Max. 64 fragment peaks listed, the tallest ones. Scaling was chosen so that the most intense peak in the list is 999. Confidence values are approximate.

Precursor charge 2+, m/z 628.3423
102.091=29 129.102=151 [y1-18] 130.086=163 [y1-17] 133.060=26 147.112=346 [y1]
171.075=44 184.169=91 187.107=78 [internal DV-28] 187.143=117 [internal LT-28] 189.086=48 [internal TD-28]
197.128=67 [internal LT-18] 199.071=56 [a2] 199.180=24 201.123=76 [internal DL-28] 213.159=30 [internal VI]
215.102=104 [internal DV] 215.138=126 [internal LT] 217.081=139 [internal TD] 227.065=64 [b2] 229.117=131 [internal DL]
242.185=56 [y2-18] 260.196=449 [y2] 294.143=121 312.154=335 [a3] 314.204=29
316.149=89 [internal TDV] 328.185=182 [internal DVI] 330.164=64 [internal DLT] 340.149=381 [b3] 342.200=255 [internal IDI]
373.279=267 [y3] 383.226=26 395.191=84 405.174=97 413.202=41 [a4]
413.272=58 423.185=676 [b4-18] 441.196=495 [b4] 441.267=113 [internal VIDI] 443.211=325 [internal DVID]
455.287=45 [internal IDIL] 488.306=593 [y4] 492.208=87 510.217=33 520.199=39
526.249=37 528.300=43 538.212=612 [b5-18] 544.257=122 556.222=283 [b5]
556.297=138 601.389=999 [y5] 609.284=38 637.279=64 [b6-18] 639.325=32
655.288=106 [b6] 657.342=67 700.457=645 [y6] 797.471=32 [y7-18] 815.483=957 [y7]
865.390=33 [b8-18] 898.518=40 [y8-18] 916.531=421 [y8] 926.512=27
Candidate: [-17.0265]-QDLTDVIDILK (confident)
Calculated monoisotopic mass: 1254.6707 Da | Mass error: -0.5 ppm | Explained intensity: 89% | Protein: Uncharacterized protein (BLCOC_09320, A0ABZ0U5V3) | Position in protein: 27-37 | Taxon: Blautia producta | Observed mass: 1254.670 Da | Residues whose order the peaks leave open: Q1-D2

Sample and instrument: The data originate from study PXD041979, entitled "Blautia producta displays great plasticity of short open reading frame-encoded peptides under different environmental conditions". Sample from Blautia producta ATCC 27340 = DSM 2950. Recorded for this sample: strain: DSM 2950; genome: CP039126; material: cells; time: exponential phase; medium: YCFA; extract: low-molecular-weight fraction, basic depletion (ACN/TEAB). The digesting enzyme was trypsin. Fragmentation was carried out by HCD.